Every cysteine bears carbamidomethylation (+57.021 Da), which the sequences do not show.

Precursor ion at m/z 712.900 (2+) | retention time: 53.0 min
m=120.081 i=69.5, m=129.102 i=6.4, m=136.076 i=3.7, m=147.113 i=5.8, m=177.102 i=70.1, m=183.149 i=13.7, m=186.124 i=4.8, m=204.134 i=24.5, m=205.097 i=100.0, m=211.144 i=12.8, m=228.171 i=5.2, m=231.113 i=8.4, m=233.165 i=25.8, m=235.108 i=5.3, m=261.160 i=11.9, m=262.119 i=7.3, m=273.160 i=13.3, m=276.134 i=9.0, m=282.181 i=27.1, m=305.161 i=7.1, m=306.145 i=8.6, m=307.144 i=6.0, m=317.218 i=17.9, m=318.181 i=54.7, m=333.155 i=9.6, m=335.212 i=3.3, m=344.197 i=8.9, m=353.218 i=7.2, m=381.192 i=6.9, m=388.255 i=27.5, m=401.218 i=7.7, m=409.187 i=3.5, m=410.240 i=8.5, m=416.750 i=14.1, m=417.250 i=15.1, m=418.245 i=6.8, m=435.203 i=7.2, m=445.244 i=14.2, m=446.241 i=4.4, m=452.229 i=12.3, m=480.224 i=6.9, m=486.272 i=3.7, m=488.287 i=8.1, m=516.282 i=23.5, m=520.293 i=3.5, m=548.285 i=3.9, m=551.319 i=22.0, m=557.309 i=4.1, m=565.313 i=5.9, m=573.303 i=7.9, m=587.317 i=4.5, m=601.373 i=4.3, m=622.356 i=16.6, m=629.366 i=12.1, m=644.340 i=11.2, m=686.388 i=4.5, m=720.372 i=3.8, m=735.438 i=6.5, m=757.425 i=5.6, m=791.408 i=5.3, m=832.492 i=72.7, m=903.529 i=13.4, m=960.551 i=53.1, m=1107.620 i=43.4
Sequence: GFIFGAPLAYALGK
Confidence: confident, 99%
Competing matches: none in contention
Formula: C71H105N15O16 | Explained intensity: 80% | Backbone bonds with an ion: 12 of 13 | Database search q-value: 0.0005 | Protein: Adenine phosphoribosyltransferase (apt, A3DF48) | Residues: 60-73 | Protein's organism: Acetivibrio thermocellus | Measured neutral mass: 1423.785 Da | Order not fixed by the main ion series: G1-F2
Identified fragments:
m/z 120.081: imm. F
m/z 129.102: y1-H2O
m/z 136.076: imm. Y
m/z 147.113: y1
m/z 177.102: a2
m/z 183.149: internal PL-CO
m/z 186.124: y2-H2O
m/z 204.134: y2
m/z 205.097: b2
m/z 211.144: internal PL
m/z 233.165: internal FI-CO
m/z 235.108: internal AY
m/z 261.160: internal FI
m/z 276.134: internal FGA
m/z 282.181: internal APL
m/z 306.145: internal AYA
m/z 317.218: y3
m/z 318.181: b3
m/z 353.218: internal APLA
m/z 388.255: y4
m/z 416.750: y8^2
m/z 417.250: y8^2 M+1
m/z 445.244: internal PLAY
m/z 516.282: internal PLAYA
m/z 551.319: y5
m/z 622.356: y6
m/z 629.366: internal PLAYAL
m/z 735.438: y7
m/z 832.492: y8
m/z 903.529: y9
m/z 960.551: y10
m/z 1107.620: y11

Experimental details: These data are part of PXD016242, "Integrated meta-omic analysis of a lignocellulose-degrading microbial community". Sample details: organism: SEM1b microbial consortium (Ruminiclostridium thermocellum, Coprothermobacter proteolyticus, Methanothermobacter thermautotrophicus and others); material: cells from culture; medium: spruce cellulose medium; time: 13 h. Digest: trypsin. Mass spectrometer: Q Exactive. Fragmentation method: HCD.